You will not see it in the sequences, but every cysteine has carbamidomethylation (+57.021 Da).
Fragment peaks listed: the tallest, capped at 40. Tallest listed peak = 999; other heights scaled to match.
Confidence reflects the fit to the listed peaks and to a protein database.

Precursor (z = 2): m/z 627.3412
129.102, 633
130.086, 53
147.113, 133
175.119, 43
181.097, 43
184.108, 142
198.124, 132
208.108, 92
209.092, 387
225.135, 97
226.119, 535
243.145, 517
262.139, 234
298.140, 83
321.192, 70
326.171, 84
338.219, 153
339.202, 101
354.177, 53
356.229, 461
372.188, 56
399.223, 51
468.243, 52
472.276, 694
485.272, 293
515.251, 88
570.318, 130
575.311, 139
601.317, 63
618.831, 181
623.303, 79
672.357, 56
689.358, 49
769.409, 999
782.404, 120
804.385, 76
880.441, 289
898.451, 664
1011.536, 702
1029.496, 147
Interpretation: NKIEPAEPIDK
Confidence: 99%
Chemical formula: C55H92N14O19 | Monoisotopic mass: 1252.6663 Da | Intensity explained: 83% | Protein match: Glutamine synthetase (glnA, D6AXW4) | Position in protein: 384-394 | Taxon: Streptomyces albidoflavus
Ions assigned:
mz,ion
129.102,y1-H2O
130.086,y1-NH3
147.113,y1
225.135,b2-H2O
226.119,b2-NH3
243.145,b2
262.139,y2
298.140,int EPA
326.171,int PID
338.219,b3-H2O
339.202,b3-NH3
356.229,b3
468.243,b4-NH3
472.276,y4
485.272,b4
570.318,y10^2
601.317,y5
618.831,precursor-NH3^2
623.303,int PAEPID
672.357,y6
769.409,y7
782.404,b7
880.441,y8-H2O
898.451,y8
1011.536,y9

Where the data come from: Peptides were produced with trypsin as the protease. Fragment spectra were generated by HCD and measured on Orbitrap Exploris 480.